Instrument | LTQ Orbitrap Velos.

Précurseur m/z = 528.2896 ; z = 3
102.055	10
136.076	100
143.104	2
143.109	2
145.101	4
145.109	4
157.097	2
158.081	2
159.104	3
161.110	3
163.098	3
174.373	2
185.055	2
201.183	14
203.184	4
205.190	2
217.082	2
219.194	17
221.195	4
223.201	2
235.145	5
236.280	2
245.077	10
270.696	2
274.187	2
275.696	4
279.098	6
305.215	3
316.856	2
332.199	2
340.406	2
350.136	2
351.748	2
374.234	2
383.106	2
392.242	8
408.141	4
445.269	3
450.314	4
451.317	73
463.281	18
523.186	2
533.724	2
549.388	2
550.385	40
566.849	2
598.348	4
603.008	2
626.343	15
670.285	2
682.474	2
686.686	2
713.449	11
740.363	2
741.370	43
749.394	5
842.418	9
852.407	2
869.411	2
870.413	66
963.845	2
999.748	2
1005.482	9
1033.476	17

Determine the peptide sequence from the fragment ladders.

Precursor m/z 528.2896, charge 3+, neutral mass 1581.847 Da.

y series (read from the C-terminus; start 19.018, water plus a proton):
y1 451.317: +432.299 = K(+304.21)
y2 550.385: +99.068 = V
y3 713.449: +163.064 = Y
Gap between the last y ion and the whole peptide (MH+): 869.41 = an unread stretch

b series, N-terminal end first, starting from the mass of a proton (1.007):
b1 392.242: +391.235 = S with the terminal +304.21
b2 463.281: +71.039 = A
b3 626.343: +163.062 = Y
b4 741.370: +115.027 = D
b5 870.413: +129.043 = E
b6 1033.476: +163.063 = Y
Mass difference, last b ion to MH+ minus H2O: 531.37 = a gap consistent with K(+304.21) + V

Match = [iTRAQ8plex]-SAYDEYVK[iTRAQ8plex], mass (calc.) = 1581.850 Da.

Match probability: 99%
Fragment matches:
451.317: y1 +K[iTRAQ8plex]
550.385: y2 +V
275.696: y2(2+)
713.449: y3 +Y
392.242: b1 +[iTRAQ8plex]-S
463.281: b2 +A
626.343: b3 +Y
741.370: b4 +D
870.413: b5 +E
1033.476: b6 +Y
445.269: b2-H2O
852.407: b5-H2O
598.348: a3
842.418: a5
1005.482: a6
217.082: int(DE-CO)
245.077: int(DE)
279.098: int(YD)
350.136: int(AYD)
408.141: int(YDE)
102.055: imm. E
136.076: imm. Y
305.215: tag ion